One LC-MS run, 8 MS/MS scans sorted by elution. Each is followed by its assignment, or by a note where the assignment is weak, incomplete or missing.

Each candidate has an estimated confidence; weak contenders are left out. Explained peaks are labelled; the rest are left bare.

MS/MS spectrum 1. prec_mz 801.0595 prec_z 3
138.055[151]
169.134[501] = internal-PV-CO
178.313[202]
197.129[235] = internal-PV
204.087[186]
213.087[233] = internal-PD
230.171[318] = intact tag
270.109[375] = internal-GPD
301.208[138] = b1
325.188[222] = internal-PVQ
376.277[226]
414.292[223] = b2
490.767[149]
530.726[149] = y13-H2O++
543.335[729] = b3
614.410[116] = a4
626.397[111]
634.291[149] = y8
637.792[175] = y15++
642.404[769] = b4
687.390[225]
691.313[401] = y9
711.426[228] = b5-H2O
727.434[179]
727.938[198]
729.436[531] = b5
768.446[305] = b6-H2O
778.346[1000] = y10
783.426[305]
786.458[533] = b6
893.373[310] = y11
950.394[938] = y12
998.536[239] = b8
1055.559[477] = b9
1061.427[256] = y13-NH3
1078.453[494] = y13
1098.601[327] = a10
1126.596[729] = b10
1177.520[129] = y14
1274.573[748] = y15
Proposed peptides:
* [TMT6plex]-AIEVSGPDGAPVQGN[Deamidated]SGGGGSSGGR isolated at M+1, good, 90%
Molecular formula: C94[13C]4H159N30[15N]O39 | Monoisotopic mass: 2399.1516 Da | Bond coverage: 16 of 24 | Measured neutral mass: 2400.157 Da (M+1 peak)

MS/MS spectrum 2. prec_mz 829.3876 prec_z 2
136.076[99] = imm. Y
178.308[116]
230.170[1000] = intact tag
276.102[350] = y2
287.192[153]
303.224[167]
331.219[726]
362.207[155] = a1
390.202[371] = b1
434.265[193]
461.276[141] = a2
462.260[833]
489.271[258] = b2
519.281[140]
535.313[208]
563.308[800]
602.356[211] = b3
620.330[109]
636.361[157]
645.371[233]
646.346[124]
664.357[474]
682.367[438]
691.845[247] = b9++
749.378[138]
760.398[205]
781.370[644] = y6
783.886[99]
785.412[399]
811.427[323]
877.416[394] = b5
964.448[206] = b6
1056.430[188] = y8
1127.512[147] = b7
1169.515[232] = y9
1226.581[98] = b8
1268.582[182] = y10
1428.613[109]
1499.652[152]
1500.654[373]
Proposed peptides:
* [TMT6plex]-C[Carbamidomethyl]VIC[Carbamidomethyl]DSYVRPC[Carbamidomethyl], firm, 99%
Molecular formula: C66[13C]4H113N18[15N]O21S3 | Monoisotopic mass: 1656.7625 Da | Bond coverage: 8 of 10 | Measured neutral mass: 1656.761 Da

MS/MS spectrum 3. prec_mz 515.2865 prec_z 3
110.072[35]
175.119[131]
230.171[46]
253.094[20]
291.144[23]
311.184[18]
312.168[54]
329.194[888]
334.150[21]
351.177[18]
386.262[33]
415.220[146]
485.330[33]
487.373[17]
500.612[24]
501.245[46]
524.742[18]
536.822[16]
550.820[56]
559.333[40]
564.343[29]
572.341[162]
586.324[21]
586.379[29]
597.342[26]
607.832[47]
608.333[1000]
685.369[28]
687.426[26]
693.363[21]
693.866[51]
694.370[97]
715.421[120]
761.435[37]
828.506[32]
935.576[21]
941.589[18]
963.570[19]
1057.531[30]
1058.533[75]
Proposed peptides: none found
Measured neutral mass: 1542.838 Da

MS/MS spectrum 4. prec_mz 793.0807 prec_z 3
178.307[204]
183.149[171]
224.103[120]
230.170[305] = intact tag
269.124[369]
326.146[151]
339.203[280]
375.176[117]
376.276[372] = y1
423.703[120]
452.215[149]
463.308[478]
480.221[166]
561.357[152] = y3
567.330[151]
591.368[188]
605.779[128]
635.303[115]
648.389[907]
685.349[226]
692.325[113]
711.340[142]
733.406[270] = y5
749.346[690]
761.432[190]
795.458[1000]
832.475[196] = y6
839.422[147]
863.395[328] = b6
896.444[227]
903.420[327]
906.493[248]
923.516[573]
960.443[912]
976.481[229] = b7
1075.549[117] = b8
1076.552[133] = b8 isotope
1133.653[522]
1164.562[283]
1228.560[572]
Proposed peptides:
* [TMT6plex]-SNDTSEIVNN[Deamidated]GAIVGDGQK[TMT6plex], fair, 70%
* [TMT6plex]-SNDTSEIVN[Deamidated]NGAIVGDGQK[TMT6plex], speculative, 10%
Measured neutral mass: 2376.220 Da

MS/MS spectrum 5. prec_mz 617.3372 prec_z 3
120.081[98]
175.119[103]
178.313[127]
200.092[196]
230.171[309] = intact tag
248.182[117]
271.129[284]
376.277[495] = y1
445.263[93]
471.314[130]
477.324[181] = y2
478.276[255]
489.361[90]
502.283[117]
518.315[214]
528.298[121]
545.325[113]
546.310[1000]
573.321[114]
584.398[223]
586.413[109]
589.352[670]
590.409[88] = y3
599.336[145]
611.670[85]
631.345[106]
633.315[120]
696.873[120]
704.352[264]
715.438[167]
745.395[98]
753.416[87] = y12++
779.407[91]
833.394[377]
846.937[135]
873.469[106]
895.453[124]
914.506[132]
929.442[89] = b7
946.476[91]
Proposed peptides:
* [TMT6plex]-DVPEGN[Deamidated]SLSMITK[TMT6plex], tentative, 60%
* [TMT6plex]-LQIWDTAGQERFR isolated at M+1, speculative, 5%
Measured neutral mass: 1848.990 Da

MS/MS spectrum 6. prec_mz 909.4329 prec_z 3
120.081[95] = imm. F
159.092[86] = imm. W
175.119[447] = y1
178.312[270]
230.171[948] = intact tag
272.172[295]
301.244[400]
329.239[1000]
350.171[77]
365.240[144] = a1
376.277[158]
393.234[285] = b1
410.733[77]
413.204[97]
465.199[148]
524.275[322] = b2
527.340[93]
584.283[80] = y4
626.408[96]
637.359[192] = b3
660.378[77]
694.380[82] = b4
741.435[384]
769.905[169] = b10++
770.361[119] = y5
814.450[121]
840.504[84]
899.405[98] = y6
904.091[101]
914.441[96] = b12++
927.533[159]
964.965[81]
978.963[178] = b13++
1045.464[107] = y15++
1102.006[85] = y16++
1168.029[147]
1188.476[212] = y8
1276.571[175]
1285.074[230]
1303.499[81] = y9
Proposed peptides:
* [TMT6plex]-YMIGSGNNK[TMT6plex]DC[Carbamidomethyl]EEWFFDR, firm, 99%
Molecular formula: C115[13C]8H178N28[15N]2O36S2 | Monoisotopic mass: 2725.2671 Da | Bond coverage: 10 of 17 | Measured neutral mass: 2725.277 Da

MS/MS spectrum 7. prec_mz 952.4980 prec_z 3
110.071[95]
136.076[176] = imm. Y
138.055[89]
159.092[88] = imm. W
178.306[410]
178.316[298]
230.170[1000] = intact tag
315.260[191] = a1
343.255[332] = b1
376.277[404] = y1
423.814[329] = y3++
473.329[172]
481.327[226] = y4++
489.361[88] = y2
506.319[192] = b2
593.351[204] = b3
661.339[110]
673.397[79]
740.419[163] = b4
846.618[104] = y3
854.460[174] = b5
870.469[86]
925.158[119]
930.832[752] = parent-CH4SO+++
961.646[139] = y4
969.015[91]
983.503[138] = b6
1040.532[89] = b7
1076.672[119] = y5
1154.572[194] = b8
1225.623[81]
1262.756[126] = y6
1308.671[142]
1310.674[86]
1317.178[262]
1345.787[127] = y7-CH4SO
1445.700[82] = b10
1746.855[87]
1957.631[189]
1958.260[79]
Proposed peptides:
* [TMT6plex]-IYSFNEGNYQM[Oxidation]WDDK[TMT6plex]LK[TMT6plex] isolated at M+1, firm, 98%
Molecular formula: C122[13C]12H199N26[15N]3O37S | Monoisotopic mass: 2853.4616 Da | Bond coverage: 15 of 16 | Measured neutral mass: 2854.472 Da (M+1 peak)

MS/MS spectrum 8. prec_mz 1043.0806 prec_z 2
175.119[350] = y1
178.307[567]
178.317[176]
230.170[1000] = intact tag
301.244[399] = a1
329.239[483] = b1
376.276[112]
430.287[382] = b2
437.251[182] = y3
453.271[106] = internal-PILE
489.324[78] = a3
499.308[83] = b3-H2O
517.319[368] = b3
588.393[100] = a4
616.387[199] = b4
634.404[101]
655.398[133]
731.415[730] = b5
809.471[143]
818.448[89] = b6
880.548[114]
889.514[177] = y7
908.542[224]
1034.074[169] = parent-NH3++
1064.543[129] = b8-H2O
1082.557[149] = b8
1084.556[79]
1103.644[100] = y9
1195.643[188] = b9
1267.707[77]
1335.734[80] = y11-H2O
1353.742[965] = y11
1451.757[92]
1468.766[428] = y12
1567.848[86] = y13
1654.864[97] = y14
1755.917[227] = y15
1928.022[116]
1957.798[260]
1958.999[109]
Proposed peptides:
* [TMT6plex]-VTSVN[Deamidated]SYTLPILEYVR isolated at M+1, good, 90%
Molecular formula: C93[13C]4H155N20[15N]O29 | Monoisotopic mass: 2083.1404 Da | Bond coverage: 11 of 15 | Measured neutral mass: 2084.147 Da (M+1 peak)

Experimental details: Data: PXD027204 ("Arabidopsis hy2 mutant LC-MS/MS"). Source species: Arabidopsis thaliana. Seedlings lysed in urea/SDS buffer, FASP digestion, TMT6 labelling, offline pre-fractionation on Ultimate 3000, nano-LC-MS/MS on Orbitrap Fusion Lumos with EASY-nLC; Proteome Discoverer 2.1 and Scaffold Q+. The sample: strain: Col-4; material: seedlings; genotype: wild type; medium: half-strength Murashige and Skoog, 1% sucrose, agar; fraction: 5. The proteins were cleaved with trypsin. The instrument was Orbitrap Fusion Lumos, and the fragmentation method was HCD.